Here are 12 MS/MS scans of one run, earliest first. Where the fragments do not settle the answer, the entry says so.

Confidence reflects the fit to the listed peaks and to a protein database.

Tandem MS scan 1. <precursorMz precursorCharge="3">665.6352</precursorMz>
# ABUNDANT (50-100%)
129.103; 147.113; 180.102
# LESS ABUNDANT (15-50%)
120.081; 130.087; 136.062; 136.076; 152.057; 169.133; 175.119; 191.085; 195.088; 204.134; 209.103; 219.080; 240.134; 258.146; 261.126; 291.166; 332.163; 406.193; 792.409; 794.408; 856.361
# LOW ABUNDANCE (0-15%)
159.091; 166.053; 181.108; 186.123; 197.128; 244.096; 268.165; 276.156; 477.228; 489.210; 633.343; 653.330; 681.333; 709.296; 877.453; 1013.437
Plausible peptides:
  M(+15.99)ALVHFDAHTDTYAN(+0.98)GSK: highly likely
From protein: Agmatinase (speB, B4F1A3)
Taxon: Proteus mirabilis
Observed mass: 1993.884 Da
Annotation:
mz,ion
147.113,y(1)
291.166,y(3)
406.193,y(4)
477.228,y(5)
856.361,y(8)
219.080,b(2)
332.163,b(3)
129.103,y(1)-18
130.087,y(1)-17
195.088,y(4)-17^2
268.165,b(3)-64
191.085,a(2)
120.081,immonium F
136.076,immonium Y

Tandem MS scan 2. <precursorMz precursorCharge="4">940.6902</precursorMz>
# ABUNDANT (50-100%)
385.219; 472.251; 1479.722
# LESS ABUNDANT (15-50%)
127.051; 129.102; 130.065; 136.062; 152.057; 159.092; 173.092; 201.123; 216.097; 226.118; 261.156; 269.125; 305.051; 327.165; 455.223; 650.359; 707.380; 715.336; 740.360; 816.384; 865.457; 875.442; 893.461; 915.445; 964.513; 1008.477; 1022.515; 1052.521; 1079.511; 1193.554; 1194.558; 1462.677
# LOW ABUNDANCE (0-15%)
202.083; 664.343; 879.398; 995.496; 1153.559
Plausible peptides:
  EVRPPAGWEGNN(+0.98)GNSGANTATAQPTQTHVTNEPNNK: less likely
  EVRPPAGWEGN(+0.98)NGNSGANTATAQPTQTHVTNEPNNK: less likely
  EVRPPAGWEGNNGN(+0.98)SGANTATAQPTQTHVTNEPNNK: less likely
  EVRPPAGWEGNNGNSGAN(+0.98)TATAQPTQTHVTNEPNNK: less likely
From protein: ATP-dependent zinc metalloprotease FtsH (ftsH, B4F2B3)
Taxon: Proteus mirabilis
Observed mass: 3758.732 Da
Annotation (top candidate):
mz,ion
261.156,y(2)
472.251,y(4)
715.336,y(6)
816.384,y(7)
915.445,y(8)
1052.521,y(9)
1153.559,y(10)
1479.722,y(13)
740.360,y(13)^2
385.219,b(3)
650.359,b(6)
707.380,b(7)
893.461,b(8)
1022.515,b(9)
1079.511,b(10)
1193.554,b(11)
129.102,y(1)-18
455.223,y(4)-17
1462.677,y(13)-17
875.442,b(8)-18
201.123,a(2)
173.092,internal-TA
202.083,internal-NS
216.097,internal-NT
226.118,internal-QP
327.165,internal-QPT
664.343,internal-PTQTHV
159.092,immonium W
1194.558,b(11)+i

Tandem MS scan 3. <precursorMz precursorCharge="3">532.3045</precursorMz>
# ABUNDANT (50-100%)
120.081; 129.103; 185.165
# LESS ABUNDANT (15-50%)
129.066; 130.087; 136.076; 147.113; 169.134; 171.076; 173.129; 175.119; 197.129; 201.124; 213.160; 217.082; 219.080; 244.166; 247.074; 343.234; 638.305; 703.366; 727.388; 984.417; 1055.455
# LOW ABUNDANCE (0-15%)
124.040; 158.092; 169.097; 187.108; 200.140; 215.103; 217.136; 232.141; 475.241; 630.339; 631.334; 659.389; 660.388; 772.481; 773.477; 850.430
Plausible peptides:
  LVDMLNHTSLKPVK: more likely than not
Observed mass: 1593.892 Da
Annotation:
mz,ion
147.113,y(1)
343.234,y(3)
772.481,y(7)
213.160,b(2)
129.103,y(1)-18
130.087,y(1)-17
185.165,a(2)

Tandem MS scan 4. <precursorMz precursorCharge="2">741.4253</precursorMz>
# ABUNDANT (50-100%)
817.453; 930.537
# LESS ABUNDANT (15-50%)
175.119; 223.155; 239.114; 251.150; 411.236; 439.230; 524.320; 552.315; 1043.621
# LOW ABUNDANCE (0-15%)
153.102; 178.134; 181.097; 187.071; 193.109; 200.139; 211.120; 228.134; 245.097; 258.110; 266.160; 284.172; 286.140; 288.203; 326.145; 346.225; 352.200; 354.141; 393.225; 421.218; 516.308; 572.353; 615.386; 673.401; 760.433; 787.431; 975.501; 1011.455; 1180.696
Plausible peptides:
  ISTHLLGSTAAGVVR: almost certain
From protein: Universal stress protein (uspG2, B4EX86)
Taxon: Proteus mirabilis
Observed mass: 1480.836 Da
Annotation:
mz,ion
175.119,y(1)
572.353,y(6)
673.401,y(7)
760.433,y(8)
817.453,y(9)
930.537,y(10)
1043.621,y(11)
439.230,b(4)
552.315,b(5)
421.218,b(4)-18
411.236,a(4)
524.320,a(5)
211.120,internal-TH-28
223.155,internal-HL-28
228.134,internal-AGV
239.114,internal-TH
251.150,internal-HL
326.145,internal-STH
352.200,internal-THL

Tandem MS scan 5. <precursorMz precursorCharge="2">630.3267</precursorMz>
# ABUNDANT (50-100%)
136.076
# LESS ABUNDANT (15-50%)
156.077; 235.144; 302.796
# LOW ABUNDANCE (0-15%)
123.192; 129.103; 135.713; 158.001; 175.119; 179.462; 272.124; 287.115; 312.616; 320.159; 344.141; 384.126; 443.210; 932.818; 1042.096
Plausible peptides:
  YVGLDGVIVGMH: highly likely
From protein: Transketolase (tktA, B4EUH6)
Taxon: Proteus mirabilis
Observed mass: 1258.639 Da
Annotation:
mz,ion
156.077,y(1)
287.115,y(2)
344.141,y(3)
443.210,y(4)
320.159,b(3)
235.144,a(2)
272.124,internal-DGV
136.076,immonium Y

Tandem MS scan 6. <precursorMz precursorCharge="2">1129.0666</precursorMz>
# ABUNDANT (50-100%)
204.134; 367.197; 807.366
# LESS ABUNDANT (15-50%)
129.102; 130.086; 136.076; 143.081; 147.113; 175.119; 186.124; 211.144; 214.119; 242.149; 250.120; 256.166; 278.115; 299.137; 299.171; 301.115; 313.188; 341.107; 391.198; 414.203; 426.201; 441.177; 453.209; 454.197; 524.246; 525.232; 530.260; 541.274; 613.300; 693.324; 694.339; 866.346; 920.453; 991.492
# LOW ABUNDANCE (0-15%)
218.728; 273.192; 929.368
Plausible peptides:
  AALQGN(+0.98)GLAQNNLAINYYYGK: more likely than not
Observed mass: 2256.119 Da
Annotation:
mz,ion
147.113,y(1)
204.134,y(2)
367.197,y(3)
530.260,y(4)
693.324,y(5)
807.366,y(6)
920.453,y(7)
991.492,y(8)
143.081,b(2)
256.166,b(3)
613.300,b(7)
129.102,y(1)-18
130.086,y(1)-17
186.124,y(2)-18
242.149,internal-LQ
250.120,internal-NY-28
278.115,internal-NY
299.171,internal-LQG
301.115,internal-QGN(+0.98)
313.188,internal-ALQ
391.198,internal-INY
441.177,internal-NYY
136.076,immonium Y

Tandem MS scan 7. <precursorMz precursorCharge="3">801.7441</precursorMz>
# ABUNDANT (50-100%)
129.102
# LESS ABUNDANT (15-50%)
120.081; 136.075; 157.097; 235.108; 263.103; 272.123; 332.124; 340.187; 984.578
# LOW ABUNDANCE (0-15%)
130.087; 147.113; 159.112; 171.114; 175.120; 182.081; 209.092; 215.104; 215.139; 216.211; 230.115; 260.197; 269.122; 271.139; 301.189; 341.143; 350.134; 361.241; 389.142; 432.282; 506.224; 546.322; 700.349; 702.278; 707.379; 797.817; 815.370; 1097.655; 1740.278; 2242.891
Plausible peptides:
  GVDFSVN(+0.98)GYTQHLPELVNATLK: highly likely
From protein: Protease 3 (ptrA, B4F2F8)
Taxon: Proteus mirabilis
Observed mass: 2402.210 Da
Annotation:
mz,ion
147.113,y(1)
260.197,y(2)
361.241,y(3)
432.282,y(4)
546.322,y(5)
984.578,y(9)
1097.655,y(10)
157.097,b(2)
272.123,b(3)
506.224,b(5)
130.087,y(1)-17
129.102,a(2)
215.104,internal-VD
215.139,internal-TL
230.115,internal-TQ
235.108,internal-FS
263.103,internal-DF
332.124,internal-DFS-18
340.187,internal-LPE
350.134,internal-DFS
120.081,immonium F
136.075,immonium Y

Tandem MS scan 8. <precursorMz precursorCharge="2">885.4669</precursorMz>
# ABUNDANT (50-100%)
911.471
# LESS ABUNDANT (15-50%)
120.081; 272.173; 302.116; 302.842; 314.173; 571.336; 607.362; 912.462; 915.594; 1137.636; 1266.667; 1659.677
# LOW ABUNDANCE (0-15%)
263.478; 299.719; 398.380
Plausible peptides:
  MSTLAELIPGADLWPR: highly likely
From protein: Phosphoribosylformylglycinamidine synthase (purL, B4EZW3)
Taxon: Proteus mirabilis
Observed mass: 1768.919 Da
Annotation:
mz,ion
272.173,y(2)
571.336,y(4)
911.471,y(8)
1137.636,y(10)
1266.667,y(11)
302.116,b(3)-18
314.173,internal-LAE

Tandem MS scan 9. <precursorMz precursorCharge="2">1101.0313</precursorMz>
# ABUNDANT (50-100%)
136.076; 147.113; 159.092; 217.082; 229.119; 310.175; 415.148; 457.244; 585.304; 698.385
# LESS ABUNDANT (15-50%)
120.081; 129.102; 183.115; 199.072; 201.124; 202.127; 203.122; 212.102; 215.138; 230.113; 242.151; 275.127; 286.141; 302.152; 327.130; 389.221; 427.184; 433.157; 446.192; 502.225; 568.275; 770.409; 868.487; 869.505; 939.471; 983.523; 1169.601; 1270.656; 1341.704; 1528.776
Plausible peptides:
  IDTDTQWATWDGILQFYK: almost certain
From protein: Fructose-bisphosphate aldolase (fbaA, B4EUH9)
Taxon: Proteus mirabilis
Observed mass: 2200.048 Da
Annotation:
mz,ion
147.113,y(1)
310.175,y(2)
457.244,y(3)
585.304,y(4)
698.385,y(5)
868.487,y(7)
983.523,y(8)
1169.601,y(9)
1270.656,y(10)
1341.704,y(11)
229.119,b(2)
129.102,y(1)-18
568.275,y(4)-17
427.184,b(4)-18
201.124,a(2)
199.072,internal-DT-18
212.102,internal-TQ-18
217.082,internal-DT
230.113,internal-TQ
242.151,internal-LQ
286.141,internal-DGI
389.221,internal-LQF
433.157,internal-DTDT
446.192,internal-TDTQ
120.081,immonium F
136.076,immonium Y
159.092,immonium W

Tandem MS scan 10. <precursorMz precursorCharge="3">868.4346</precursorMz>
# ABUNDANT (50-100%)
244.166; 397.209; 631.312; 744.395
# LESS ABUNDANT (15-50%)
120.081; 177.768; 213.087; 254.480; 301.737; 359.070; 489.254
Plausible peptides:
  PLADYALTPDMAIVDANLVMNMPK: about even
Observed mass: 2602.282 Da
Annotation:
mz,ion
244.166,y(2)
489.254,y(4)
397.209,b(4)
631.312,b(6)
744.395,b(7)
213.087,internal-PD

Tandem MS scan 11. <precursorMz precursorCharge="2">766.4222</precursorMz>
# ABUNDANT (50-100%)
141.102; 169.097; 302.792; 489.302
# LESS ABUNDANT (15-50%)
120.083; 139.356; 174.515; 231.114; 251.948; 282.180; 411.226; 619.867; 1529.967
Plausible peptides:
  (+26.02)-AAIEAFIDSVTGALK: about even
Observed mass: 1530.830 Da
Annotation:
mz,ion
489.302,y(5)
169.097,b(2)
282.180,b(3)
411.226,b(4)
141.102,a(2)
120.083,immonium F

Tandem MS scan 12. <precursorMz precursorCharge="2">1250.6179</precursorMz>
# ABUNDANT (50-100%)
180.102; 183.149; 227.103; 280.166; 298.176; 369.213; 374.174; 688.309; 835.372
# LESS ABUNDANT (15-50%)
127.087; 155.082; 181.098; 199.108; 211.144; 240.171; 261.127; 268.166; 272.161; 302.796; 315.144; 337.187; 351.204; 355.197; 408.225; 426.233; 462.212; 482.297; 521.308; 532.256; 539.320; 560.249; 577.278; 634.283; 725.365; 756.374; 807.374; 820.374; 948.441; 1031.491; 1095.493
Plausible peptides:
  LM(+15.99)PEFWQFPTVSMGLGPLSAIY: about even
Observed mass: 2499.221 Da
Annotation:
mz,ion
261.127,b(2)
634.283,b(5)
820.374,b(6)
948.441,b(7)
1095.493,b(8)
756.374,b(6)-64

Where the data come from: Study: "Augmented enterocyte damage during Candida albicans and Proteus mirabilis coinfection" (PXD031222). The study's record names Candida albicans and Proteus mirabilis HI4320. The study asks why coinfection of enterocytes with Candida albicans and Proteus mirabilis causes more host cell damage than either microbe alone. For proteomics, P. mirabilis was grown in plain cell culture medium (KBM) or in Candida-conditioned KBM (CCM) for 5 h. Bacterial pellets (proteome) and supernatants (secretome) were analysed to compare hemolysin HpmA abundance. Sample conditions: strain: HI4320; medium: KBM cell culture medium; treatment: none (unconditioned medium); time: 5 h. Digested with trypsin. Measured on Q Exactive HF.